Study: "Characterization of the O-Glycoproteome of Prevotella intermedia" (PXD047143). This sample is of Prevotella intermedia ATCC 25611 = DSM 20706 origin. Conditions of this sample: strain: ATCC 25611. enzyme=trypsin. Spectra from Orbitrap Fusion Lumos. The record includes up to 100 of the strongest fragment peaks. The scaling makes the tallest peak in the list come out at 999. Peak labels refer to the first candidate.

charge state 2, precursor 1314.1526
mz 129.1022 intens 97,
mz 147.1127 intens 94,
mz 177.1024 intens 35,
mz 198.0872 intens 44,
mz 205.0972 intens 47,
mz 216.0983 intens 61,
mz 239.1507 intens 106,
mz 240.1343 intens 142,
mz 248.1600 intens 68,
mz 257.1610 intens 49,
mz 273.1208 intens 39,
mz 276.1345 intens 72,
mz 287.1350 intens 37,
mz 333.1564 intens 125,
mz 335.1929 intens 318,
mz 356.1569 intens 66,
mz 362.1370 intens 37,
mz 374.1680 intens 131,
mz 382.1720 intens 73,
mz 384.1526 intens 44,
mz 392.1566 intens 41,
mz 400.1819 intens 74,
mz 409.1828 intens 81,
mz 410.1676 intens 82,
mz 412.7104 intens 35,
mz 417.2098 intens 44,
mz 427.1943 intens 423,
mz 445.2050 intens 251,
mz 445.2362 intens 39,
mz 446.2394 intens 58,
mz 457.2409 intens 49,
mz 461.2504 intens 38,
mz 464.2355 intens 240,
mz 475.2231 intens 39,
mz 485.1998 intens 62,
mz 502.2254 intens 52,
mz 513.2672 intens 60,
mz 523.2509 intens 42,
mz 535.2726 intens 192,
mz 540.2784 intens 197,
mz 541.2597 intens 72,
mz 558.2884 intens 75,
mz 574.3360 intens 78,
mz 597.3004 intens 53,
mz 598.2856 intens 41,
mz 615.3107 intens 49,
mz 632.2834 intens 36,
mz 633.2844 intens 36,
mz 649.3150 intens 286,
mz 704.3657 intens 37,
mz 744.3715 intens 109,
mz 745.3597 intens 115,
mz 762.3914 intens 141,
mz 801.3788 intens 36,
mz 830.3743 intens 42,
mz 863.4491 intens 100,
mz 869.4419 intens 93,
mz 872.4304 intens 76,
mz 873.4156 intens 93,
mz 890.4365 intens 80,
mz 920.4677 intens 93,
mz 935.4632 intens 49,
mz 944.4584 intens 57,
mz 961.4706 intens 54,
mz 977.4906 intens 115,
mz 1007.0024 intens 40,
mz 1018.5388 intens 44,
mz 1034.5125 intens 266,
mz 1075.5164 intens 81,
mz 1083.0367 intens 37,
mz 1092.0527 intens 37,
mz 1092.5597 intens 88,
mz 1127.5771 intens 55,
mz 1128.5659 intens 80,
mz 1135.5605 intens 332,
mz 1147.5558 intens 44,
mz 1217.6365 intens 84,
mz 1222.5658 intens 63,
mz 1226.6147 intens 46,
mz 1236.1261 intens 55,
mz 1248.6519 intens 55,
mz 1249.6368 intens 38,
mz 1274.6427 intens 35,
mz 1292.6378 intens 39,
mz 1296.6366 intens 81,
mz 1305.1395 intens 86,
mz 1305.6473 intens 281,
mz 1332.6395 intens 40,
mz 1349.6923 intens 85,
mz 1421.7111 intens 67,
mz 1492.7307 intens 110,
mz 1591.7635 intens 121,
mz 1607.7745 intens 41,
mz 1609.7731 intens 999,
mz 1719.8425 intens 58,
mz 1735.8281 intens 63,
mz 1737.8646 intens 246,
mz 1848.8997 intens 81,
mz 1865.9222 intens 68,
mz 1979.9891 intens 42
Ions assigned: y1-H2O at 129.1022, y1 at 147.1127, int GF-CO at 177.1024, int TN-H2O at 198.0872, int GF at 205.0972, int TN at 216.0983, y2 at 248.1600, int QK at 257.1610, b3 at 273.1208, int FQ at 276.1345, int NTA at 287.1350, int GFQ at 333.1564, y3 at 335.1929, b4-H2O at 356.1569, int PM[+31.9898]T at 362.1370, b4 at 374.1680, a5 at 417.2098, b5-H2O at 427.1943, b5 at 445.2050, int IGFQ at 446.2394, int GFQK at 461.2504, y4 at 464.2355, int PM[+31.9898]TI at 475.2231, y5 at 535.2726, b6-H2O at 540.2784, b6-NH3 at 541.2597, b6 at 558.2884, b7-H2O at 597.3004, b7-NH3 at 598.2856, b7 at 615.3107, y6-NH3 at 632.2834, y6 at 649.3150, b8-H2O at 744.3715, b8-NH3 at 745.3597, y8 at 863.4491, y17(2+) at 869.4419, b9-H2O at 872.4304, b9-NH3 at 873.4156, b9 at 890.4365, y9 at 920.4677, y10 at 977.4906, y19(2+) at 1007.0024, b10 at 1018.5388, y11 at 1034.5125, y21(2+) at 1092.0527, y21(2+) isotope at 1092.5597, y22(2+) at 1127.5771, y12 at 1135.5605, y24-NH3(2+) at 1226.6147, y13 at 1248.6519, precursor-H2O(2+) at 1305.1395, precursor-NH3(2+) at 1305.6473, y14 at 1349.6923, y16-H2O at 1591.7635, y16 at 1609.7731, y17 at 1737.8646, b19 at 1865.9222
Sequences that fit: {"GTNTAIGFQKPM[+31.9898]TITGGGTLNAESTK": 0.90}
Modified residues: dioxidation on M12
Elemental formula: C110H183N31O41S
Calculated mass: 2626.2908 Da
Backbone bonds with an ion: 21 of 25
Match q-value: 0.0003
Precursor neutral mass: 2626.291 Da
Order not shown by the fragments: G1-N3, F8-Q9, P11-M12